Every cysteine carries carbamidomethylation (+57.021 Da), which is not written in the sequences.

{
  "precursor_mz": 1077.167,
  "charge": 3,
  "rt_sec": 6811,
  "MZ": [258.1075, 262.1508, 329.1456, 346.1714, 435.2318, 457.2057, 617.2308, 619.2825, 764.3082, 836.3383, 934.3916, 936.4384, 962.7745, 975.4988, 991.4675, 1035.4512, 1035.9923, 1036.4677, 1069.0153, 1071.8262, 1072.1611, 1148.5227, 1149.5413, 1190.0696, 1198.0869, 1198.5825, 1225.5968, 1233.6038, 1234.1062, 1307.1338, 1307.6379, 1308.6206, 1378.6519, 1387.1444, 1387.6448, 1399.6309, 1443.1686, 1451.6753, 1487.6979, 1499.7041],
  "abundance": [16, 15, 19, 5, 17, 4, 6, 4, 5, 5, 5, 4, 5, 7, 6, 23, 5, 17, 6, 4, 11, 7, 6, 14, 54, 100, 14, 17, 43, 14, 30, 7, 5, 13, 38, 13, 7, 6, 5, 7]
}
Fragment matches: y2 262.15, y5 619.28, y8 934.39, y9 1035.45, y10 1148.52, y12 1399.63, y16²⁺ 936.44, y18²⁺ 1035.99, y20²⁺ 1149.54, y21²⁺ 1198.09, y22²⁺ 1233.60, y23²⁺ 1307.13, y24²⁺ 1387.14, b3 258.11, b4 329.15, b5 457.21, b6 617.23, b7 764.31, y17-H2O²⁺ 991.47, y24-NH3²⁺ 1378.65, y21²⁺ isotope 1198.58, y22²⁺ isotope 1234.11, y23²⁺ isotope 1307.64, y24²⁺ isotope 1387.64
Call: GAEAQCFAPNIAQHHVVNHLTGEEMPESR [99%]
Molecular formula: C136H209N43O45S2; Intensity explained: 77%; Backbone bonds with an ion: 15 of 28; From protein: Glyoxalase (PA5245, Q9HTU9); Taxon: Pseudomonas aeruginosa

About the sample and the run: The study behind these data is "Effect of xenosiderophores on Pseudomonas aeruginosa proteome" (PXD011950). Taxon: Pseudomonas aeruginosa PAO1. Experimental condition: strain: PAO1; material: cell lysate; medium: iron-starvation medium. The enzyme used for digestion was trypsin. The experiment used Q Exactive as its mass spectrometer.